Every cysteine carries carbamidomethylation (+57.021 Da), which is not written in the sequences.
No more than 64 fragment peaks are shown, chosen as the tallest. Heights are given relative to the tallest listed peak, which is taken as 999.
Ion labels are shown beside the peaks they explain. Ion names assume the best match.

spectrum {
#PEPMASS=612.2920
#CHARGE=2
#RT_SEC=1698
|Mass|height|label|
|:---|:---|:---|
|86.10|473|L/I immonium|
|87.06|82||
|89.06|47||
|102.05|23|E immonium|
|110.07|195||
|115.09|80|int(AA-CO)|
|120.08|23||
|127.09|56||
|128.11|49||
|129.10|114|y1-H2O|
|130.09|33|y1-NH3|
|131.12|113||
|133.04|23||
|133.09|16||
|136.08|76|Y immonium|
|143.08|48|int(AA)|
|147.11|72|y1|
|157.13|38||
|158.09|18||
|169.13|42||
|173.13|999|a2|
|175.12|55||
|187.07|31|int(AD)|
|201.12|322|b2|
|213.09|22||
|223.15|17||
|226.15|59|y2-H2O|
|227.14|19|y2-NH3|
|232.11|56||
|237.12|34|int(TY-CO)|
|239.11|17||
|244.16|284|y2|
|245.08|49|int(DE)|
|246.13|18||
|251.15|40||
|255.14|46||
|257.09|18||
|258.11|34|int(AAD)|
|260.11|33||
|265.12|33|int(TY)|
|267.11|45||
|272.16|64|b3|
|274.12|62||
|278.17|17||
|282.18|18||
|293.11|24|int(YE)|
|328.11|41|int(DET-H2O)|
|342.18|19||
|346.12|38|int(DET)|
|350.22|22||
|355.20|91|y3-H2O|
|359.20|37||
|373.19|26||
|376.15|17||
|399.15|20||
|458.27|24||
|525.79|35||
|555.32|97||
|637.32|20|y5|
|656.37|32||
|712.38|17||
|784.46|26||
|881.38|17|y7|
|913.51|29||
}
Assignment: SLAADETYEPK, probability 99%
Formula: C53H82N12O21; Precursor mass error: -1.9 ppm; Source protein: Albumin (ALB, A0A6I9IHM8); Protein positions: 513-523; Peptide ends: one end was not made by the enzyme

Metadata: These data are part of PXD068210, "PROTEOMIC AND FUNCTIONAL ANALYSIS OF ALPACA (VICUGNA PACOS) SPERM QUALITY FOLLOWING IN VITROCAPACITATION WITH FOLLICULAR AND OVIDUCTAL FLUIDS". The sample was sourced from Vicugna pacos. The sample: material: follicular fluid; time: preovulatory (7-9 mm follicles). Digestion: trypsin. Instrument: Q Exactive (fragmentation by HCD).